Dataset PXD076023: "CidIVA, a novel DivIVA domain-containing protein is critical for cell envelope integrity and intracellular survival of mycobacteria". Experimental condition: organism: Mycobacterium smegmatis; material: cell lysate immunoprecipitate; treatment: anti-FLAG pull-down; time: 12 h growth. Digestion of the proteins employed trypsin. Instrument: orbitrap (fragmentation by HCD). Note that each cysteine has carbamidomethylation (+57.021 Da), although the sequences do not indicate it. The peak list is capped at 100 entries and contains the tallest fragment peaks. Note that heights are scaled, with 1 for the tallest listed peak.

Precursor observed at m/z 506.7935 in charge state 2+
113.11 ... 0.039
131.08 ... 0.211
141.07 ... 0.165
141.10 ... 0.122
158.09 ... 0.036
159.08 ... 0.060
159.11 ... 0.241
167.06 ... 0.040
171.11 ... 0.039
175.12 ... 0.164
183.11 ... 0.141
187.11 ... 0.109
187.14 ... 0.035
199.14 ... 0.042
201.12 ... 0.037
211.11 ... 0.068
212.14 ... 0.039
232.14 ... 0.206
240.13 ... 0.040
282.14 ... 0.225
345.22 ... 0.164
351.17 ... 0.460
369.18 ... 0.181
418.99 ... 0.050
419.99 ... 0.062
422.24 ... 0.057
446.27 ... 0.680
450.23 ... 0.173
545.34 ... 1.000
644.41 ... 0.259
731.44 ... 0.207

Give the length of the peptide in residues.
A total of 10 residues.

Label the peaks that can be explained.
{"y1 +R": 175.12, "y2 +G": 232.14, "y3 +L": 345.22, "y4 +T": 446.27, "y5 +V": 545.34, "y6 +V": 644.41, "y7 +S": 731.44, "b2 +[Gln->pyro-Glu]-QV": 211.11, "b3 +A": 282.14, "b4 +S": 369.18, "y1-NH3": 158.09, "b4-H2O": 351.17, "b5-H2O": 450.23, "a2": 183.11, "AS-CO internal": 131.08, "AS-H2O internal": 141.07, "AS internal": 159.08, "SV-CO internal": 159.11, "VA internal": 171.11, "SV internal": 187.11, "VV internal": 199.14, "VT internal": 201.12}

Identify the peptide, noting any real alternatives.
[Gln->pyro-Glu]-QVASVVTLGR (confidence 0.99)

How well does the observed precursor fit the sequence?
The calculated value is m/z 506.7929, and the resulting error is +1.1 ppm.

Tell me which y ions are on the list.
y1, y2, y3, y4, y5, y6 and y7.

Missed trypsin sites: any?
No.